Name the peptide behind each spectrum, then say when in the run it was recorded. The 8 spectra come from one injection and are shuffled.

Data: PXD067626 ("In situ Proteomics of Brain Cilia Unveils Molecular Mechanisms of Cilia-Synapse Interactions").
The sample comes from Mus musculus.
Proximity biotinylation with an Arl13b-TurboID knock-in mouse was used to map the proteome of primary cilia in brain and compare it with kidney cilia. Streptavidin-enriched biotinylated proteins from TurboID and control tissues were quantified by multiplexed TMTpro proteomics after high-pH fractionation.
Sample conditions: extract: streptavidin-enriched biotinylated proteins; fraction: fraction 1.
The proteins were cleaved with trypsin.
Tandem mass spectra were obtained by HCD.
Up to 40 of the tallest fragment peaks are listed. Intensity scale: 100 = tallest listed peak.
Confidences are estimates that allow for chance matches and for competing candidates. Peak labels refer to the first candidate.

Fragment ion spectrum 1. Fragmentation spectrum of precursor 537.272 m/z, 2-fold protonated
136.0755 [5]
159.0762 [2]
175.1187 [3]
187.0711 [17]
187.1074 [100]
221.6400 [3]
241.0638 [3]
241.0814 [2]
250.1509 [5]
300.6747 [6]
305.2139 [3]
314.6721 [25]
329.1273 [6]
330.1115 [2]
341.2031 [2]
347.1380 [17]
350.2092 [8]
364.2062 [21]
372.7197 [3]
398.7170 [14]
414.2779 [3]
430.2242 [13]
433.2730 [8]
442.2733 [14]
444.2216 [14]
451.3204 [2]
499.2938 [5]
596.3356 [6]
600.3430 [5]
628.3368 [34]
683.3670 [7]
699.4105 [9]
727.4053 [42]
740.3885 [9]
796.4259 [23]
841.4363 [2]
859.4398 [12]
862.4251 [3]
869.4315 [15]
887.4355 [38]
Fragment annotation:
m/z 187.1074: y2 +PA
m/z 347.1380: y3 +C[Carbamidomethyl]
m/z 442.2733: b1 +[TMTpro]-H
m/z 499.2938: b2 +G
m/z 628.3368: b3 +E
m/z 727.4053: b4 +V
m/z 364.2062: b4++
m/z 887.4355: b5 +C[Carbamidomethyl]
m/z 444.2216: b5++
m/z 329.1273: y3-H2O
m/z 869.4315: b5-H2O
m/z 414.2779: a1
m/z 600.3430: a3
m/z 699.4105: a4
m/z 859.4398: a5
m/z 159.0762: GE-CO internal
m/z 187.0711: GE internal
m/z 305.2139: whole tag
Match: [TMTpro]-HGEVC[Carbamidomethyl]PA
Probability correct: 95%
Elution time: 11.0 minutes

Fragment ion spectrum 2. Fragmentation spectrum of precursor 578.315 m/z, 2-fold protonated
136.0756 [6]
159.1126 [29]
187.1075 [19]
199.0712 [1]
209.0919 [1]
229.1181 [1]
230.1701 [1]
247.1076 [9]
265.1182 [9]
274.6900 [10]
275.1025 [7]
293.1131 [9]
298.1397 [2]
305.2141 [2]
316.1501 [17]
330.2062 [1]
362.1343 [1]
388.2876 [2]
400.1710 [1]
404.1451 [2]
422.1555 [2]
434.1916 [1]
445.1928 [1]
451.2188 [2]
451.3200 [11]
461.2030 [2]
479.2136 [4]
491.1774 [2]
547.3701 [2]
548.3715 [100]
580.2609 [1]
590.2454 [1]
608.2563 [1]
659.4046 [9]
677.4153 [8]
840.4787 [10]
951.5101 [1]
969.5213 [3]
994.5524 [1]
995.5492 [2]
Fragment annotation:
m/z 451.3200: y1 +K[TMTpro]
m/z 548.3715: y2 +P
m/z 677.4153: y3 +E
m/z 840.4787: y4 +Y
m/z 316.1501: b3 +SLD
m/z 479.2136: b4 +Y
m/z 608.2563: b5 +E
m/z 659.4046: y3-H2O
m/z 298.1397: b3-H2O
m/z 461.2030: b4-H2O
m/z 590.2454: b5-H2O
m/z 451.2188: a4
m/z 580.2609: a5
m/z 229.1181: LD internal
m/z 265.1182: YE-CO internal
m/z 275.1025: YE-H2O internal
m/z 293.1131: YE internal
m/z 136.0756: imm. Y
m/z 305.2141: whole tag
Match: SLDYEPK[TMTpro]
Probability correct: 95%
Elution time: 19.1 minutes

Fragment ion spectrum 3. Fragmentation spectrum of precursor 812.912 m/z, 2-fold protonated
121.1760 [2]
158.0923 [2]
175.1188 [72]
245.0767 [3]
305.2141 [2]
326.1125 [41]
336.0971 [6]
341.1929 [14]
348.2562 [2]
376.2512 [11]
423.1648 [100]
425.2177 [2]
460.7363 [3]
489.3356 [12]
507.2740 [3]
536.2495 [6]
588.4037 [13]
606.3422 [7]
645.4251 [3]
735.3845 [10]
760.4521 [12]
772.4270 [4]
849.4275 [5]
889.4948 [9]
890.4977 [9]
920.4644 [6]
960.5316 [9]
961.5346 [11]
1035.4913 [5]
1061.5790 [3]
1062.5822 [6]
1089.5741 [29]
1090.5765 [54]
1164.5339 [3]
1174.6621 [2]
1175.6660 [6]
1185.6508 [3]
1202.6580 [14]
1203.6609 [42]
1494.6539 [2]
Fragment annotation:
m/z 175.1188: y1 +R
m/z 326.1125: y2 +C[Trioxidation]
m/z 423.1648: y3 +P
m/z 536.2495: y4 +L
m/z 376.2512: b1 +[TMTpro]-A
m/z 489.3356: b2 +L
m/z 588.4037: b3 +V
m/z 645.4251: b4 +G
m/z 760.4521: b5 +D
m/z 889.4948: b6 +E
m/z 960.5316: b7 +A
m/z 1089.5741: b8 +E
m/z 1202.6580: b9 +L
m/z 158.0923: y1-NH3
m/z 348.2562: a1
m/z 1061.5790: a8
m/z 1174.6621: a9
m/z 245.0767: DE internal
m/z 305.2141: whole tag
m/z 890.4977: b6 13C
Match: [TMTpro]-ALVGDEAELPC[Trioxidation]R
Probability correct: 90%
Elution time: 51.8 minutes

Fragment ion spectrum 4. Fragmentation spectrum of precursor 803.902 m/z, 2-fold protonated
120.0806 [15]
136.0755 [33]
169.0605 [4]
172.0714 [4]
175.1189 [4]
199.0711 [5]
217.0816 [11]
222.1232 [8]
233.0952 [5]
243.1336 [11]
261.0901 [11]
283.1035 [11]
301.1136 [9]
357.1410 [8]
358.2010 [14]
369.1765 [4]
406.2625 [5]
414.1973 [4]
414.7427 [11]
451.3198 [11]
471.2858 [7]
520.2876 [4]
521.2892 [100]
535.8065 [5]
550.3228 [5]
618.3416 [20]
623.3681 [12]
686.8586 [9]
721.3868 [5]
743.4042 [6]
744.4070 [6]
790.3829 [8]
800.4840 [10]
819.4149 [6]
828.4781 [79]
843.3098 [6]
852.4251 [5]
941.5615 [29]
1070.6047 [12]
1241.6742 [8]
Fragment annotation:
m/z 406.2625: b1 +[TMTpro]-T
m/z 521.2892: b2 +D
m/z 618.3416: b3 +P
m/z 828.4781: b5 +PI
m/z 941.5615: b6 +I
m/z 1070.6047: b7 +E
m/z 1241.6742: b9 +GN
m/z 217.0816: y2-H2O
m/z 800.4840: a5
m/z 172.0714: GN internal
m/z 233.0952: ME-CO internal
m/z 243.1336: IE internal
m/z 261.0901: ME internal
m/z 283.1035: EGN-H2O internal
m/z 301.1136: EGN internal
m/z 414.1973: IEGN internal
m/z 550.3228: PPIIE internal
Match: [TMTpro]-TDPPIIEGNMES
Probability correct: 99%
Elution time: 56.5 minutes

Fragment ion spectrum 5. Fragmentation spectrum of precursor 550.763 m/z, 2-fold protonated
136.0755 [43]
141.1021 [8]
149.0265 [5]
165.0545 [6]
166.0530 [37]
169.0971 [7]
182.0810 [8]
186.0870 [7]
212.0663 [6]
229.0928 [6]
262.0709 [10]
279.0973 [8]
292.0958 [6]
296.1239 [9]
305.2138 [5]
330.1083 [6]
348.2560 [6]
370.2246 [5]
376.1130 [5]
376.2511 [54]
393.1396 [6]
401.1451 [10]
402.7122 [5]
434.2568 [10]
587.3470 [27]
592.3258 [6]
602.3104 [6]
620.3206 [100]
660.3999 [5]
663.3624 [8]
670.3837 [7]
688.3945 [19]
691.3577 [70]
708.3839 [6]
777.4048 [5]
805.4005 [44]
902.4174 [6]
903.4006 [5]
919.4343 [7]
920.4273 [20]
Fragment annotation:
m/z 182.0810: y1 +Y
m/z 296.1239: y2 +N
m/z 434.2568: b1 +[TMTpro]-E
m/z 620.3206: b3 +DA
m/z 691.3577: b4 +A
m/z 805.4005: b5 +N
m/z 279.0973: y2-NH3
m/z 393.1396: y3-NH3
m/z 602.3104: b3-H2O
m/z 902.4174: b6-NH3
m/z 592.3258: a3
m/z 663.3624: a4
m/z 777.4048: a5
m/z 186.0870: AN internal
m/z 229.0928: NN internal
m/z 136.0755: imm. Y
m/z 305.2138: whole tag
Match: [TMTpro]-EDAANNY
Probability correct: 98%
Elution time: 15.6 minutes

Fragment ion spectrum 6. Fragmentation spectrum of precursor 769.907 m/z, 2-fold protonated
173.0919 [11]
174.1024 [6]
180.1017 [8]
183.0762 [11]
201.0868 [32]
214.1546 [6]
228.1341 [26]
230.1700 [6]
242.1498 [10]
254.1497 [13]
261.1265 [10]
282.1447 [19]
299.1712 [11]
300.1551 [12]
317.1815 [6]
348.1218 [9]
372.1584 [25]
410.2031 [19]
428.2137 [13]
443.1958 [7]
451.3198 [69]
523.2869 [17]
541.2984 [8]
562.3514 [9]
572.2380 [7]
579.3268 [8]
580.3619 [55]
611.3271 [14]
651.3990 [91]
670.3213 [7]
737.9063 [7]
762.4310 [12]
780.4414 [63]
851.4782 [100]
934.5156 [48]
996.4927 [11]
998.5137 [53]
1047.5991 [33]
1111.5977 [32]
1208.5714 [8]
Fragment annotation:
m/z 451.3198: y1 +K[TMTpro]
m/z 580.3619: y2 +E
m/z 651.3990: y3 +A
m/z 780.4414: y4 +E
m/z 851.4782: y5 +A
m/z 998.5137: y6 +M[Oxidation]
m/z 1111.5977: y7 +L
m/z 201.0868: b2 +EA
m/z 300.1551: b3 +V
m/z 428.2137: b4 +Q
m/z 541.2984: b5 +L
m/z 562.3514: y2-H2O
m/z 762.4310: y4-H2O
m/z 934.5156: y6-CH4SO
m/z 1047.5991: y7-CH4SO
m/z 611.3271: y8-H2O++
m/z 183.0762: b2-H2O
m/z 282.1447: b3-H2O
m/z 410.2031: b4-H2O
m/z 523.2869: b5-H2O
m/z 670.3213: b6-H2O
m/z 173.0919: a2
m/z 737.9063: precursor-CH4SO++
m/z 214.1546: QL-CO internal
m/z 228.1341: VQ internal
m/z 242.1498: QL internal
m/z 261.1265: LM[Oxidation] internal
m/z 299.1712: AVQ internal
m/z 348.1218: M[Oxidation]AE internal
Match: EAVQLM[Oxidation]AEAEK[TMTpro]
Probability correct: 99%
Elution time: 34.6 minutes

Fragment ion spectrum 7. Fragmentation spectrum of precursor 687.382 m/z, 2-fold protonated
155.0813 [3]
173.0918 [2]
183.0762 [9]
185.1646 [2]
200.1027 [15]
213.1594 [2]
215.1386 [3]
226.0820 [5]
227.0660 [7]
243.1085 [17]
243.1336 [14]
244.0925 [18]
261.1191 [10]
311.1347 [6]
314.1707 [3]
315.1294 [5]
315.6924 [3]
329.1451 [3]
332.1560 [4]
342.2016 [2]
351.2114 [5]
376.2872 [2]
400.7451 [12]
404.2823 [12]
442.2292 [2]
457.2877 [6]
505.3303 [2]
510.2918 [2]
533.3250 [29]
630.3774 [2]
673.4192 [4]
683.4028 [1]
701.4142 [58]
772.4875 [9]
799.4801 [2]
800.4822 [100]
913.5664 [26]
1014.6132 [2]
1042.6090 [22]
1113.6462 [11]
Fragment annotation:
m/z 261.1191: y2 +QN
m/z 332.1560: y3 +A
m/z 404.2823: b1 +[TMTpro]-V
m/z 533.3250: b2 +E
m/z 630.3774: b3 +P
m/z 701.4142: b4 +A
m/z 800.4822: b5 +V
m/z 913.5664: b6 +I
m/z 1042.6090: b7 +E
m/z 1113.6462: b8 +A
m/z 243.1085: y2-H2O
m/z 244.0925: y2-NH3
m/z 315.1294: y3-NH3
m/z 683.4028: b4-H2O
m/z 376.2872: a1
m/z 505.3303: a2
m/z 673.4192: a4
m/z 772.4875: a5
m/z 1014.6132: a7
m/z 185.1646: VI-CO internal
m/z 200.1027: AQ internal
m/z 213.1594: VI internal
m/z 215.1386: IE-CO internal
m/z 243.1336: IE internal
m/z 311.1347: EAQ-H2O internal
m/z 314.1707: IEA internal
m/z 329.1451: EAQ internal
m/z 342.2016: VIE internal
m/z 442.2292: IEAQ internal
m/z 510.2918: PAVIE internal
Match: [TMTpro]-VEPAVIEAQN
Probability correct: 99%
Elution time: 49.6 minutes

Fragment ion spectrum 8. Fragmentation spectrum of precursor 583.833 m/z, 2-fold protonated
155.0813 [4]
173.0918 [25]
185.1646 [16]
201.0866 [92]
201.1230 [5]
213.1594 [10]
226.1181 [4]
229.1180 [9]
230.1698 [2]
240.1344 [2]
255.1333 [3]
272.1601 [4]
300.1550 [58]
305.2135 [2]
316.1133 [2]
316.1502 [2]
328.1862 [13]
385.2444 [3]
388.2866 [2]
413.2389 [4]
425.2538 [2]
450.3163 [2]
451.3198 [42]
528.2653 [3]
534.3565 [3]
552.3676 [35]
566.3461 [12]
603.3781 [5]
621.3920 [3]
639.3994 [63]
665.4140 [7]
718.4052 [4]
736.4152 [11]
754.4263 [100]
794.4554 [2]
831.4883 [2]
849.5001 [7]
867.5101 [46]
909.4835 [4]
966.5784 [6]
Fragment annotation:
m/z 451.3198: y1 +K[TMTpro]
m/z 552.3676: y2 +T
m/z 639.3994: y3 +S
m/z 754.4263: y4 +D
m/z 867.5101: y5 +L
m/z 966.5784: y6 +V
m/z 201.0866: b2 +AE
m/z 300.1550: b3 +V
m/z 413.2389: b4 +L
m/z 528.2653: b5 +D
m/z 534.3565: y2-H2O
m/z 621.3920: y3-H2O
m/z 736.4152: y4-H2O
m/z 849.5001: y5-H2O
m/z 425.2538: y5-H2O++
m/z 173.0918: a2
m/z 272.1601: a3
m/z 385.2444: a4
m/z 185.1646: VL-CO internal
m/z 201.1230: EV-CO internal
m/z 213.1594: VL internal
m/z 229.1180: EV internal
m/z 316.1502: LDS internal
m/z 328.1862: VLD internal
m/z 305.2135: whole tag
Match: AEVLDSTK[TMTpro]
Probability correct: 99%
Elution time: 21.9 minutes